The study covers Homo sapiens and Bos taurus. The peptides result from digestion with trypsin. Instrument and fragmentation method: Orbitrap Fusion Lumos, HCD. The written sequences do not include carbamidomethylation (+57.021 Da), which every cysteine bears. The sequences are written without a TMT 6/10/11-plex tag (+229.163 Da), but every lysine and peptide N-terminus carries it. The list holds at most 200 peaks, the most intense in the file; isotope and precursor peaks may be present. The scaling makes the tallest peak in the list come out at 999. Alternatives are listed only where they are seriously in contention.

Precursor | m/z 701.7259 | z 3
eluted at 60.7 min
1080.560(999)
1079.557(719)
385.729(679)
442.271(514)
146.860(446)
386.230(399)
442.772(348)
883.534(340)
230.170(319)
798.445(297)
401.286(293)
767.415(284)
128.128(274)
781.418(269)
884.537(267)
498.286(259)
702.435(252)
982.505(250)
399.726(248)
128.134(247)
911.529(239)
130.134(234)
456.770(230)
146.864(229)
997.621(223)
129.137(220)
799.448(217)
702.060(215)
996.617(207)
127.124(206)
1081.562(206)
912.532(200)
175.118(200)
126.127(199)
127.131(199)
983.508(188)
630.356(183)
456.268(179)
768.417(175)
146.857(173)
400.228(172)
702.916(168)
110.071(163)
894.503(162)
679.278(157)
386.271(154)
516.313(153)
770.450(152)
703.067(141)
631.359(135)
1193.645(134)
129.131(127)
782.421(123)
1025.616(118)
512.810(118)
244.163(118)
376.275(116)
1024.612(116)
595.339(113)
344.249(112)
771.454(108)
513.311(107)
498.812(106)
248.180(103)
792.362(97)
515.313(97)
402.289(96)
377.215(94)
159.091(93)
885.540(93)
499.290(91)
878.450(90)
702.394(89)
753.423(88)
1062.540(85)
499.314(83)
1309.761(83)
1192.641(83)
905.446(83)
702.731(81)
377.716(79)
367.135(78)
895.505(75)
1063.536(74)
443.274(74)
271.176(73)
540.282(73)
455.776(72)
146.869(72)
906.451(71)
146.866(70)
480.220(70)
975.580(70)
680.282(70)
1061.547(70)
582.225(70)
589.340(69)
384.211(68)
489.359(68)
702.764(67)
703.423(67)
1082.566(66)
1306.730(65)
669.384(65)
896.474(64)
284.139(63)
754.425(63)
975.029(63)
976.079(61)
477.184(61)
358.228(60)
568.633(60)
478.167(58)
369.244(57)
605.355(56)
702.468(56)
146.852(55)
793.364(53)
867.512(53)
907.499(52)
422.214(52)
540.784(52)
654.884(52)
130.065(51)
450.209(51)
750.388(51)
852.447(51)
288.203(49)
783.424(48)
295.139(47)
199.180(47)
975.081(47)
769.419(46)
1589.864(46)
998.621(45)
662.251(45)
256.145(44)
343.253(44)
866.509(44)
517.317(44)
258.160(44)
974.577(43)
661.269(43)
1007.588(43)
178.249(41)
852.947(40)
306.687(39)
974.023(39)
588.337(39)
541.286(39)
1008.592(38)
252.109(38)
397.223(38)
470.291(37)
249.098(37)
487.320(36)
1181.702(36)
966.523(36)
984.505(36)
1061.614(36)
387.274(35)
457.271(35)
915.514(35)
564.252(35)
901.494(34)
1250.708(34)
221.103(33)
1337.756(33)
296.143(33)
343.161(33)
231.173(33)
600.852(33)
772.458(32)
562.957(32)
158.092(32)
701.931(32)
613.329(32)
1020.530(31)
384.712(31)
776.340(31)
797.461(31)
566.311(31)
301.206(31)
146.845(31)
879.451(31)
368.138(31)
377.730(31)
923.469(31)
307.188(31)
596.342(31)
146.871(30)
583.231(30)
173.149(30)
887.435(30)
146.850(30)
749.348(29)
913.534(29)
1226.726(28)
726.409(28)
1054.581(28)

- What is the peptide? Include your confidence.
  REPWLLPSQHNDIIR, 99%

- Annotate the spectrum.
  1079.557 y9+
883.534 a5+
230.170 whole tag
798.445 b4+
401.286 y3+
767.415 y6+
128.128 reporter ion
781.418 b4-NH3+
884.537 a5+ isotope
498.286 b2-NH3+
982.505 y8+
399.726 b4++
128.134 reporter ion
911.529 b5+
130.134 reporter ion
997.621 a6+ isotope
129.137 reporter ion
799.448 b4+ isotope
996.617 a6+
127.124 reporter ion
912.532 b5+ isotope
175.118 y1+
126.127 reporter ion
127.131 reporter ion
983.508 y8+ isotope
630.356 y5+
456.268 b5++
768.417 y6+ isotope
400.228 b4++ isotope
110.071 Imm-H
894.503 b5-NH3+
679.278 internal PSQHND
386.271 b1+
516.313 y4+
770.450 a4+
631.359 y5+ isotope
129.131 reporter ion
782.421 b4-NH3+ isotope
1025.616 b6+ isotope
512.810 b6++
1024.612 b6+
595.339 b3-NH3+
771.454 a4+ isotope
513.311 b6++ isotope
515.313 b2+
402.289 y3+ isotope
159.091 Imm-W
885.540 a5+ 2nd isotope
499.290 b2-NH3+ isotope
878.450 y7-NH3+
1062.540 y9-NH3+
1192.641 y10+
367.135 internal HND
895.505 b5-NH3+ isotope
1063.536 y9-NH3+ isotope
271.176 y2-NH3+
540.282 y9++
480.220 internal HNDI
680.282 internal PSQHND isotope
1061.547 y9-H2O+
384.211 y6++
540.784 y9++ isotope
450.209 internal PSQH
750.388 y6-NH3+
288.203 y2+
783.424 b4-NH3+ 2nd isotope
769.419 y6+ 2nd isotope
998.621 a6+ 2nd isotope
517.317 y4+ isotope
258.160 b2++
1007.588 b6-NH3+
306.687 b3++
541.286 y9++ 2nd isotope
1008.592 b6-NH3+ isotope
397.223 internal PWL
487.320 a2+
984.505 y8+ 2nd isotope
387.274 b1+ isotope
564.252 internal PSQHN
343.161 internal NDI
231.173 whole tag isotope
772.458 a4+ 2nd isotope
158.092 y1-NH3+
613.329 y5-NH3+
384.712 y6++ isotope
879.451 y7-NH3+ isotope
368.138 internal HND isotope
307.188 b3++ isotope
596.342 b3-NH3+ isotope
913.534 b5+ 2nd isotope

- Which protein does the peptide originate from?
  Neutral alpha-glucosidase AB (GANAB, Q14697, Homo sapiens), residues 684 to 698.

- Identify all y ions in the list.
  y1, y2, y3, y4, y5, y6, y8, y9 and y10.

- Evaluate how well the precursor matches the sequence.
  m/z (calc) = 701.7269; error = -1.4 ppm.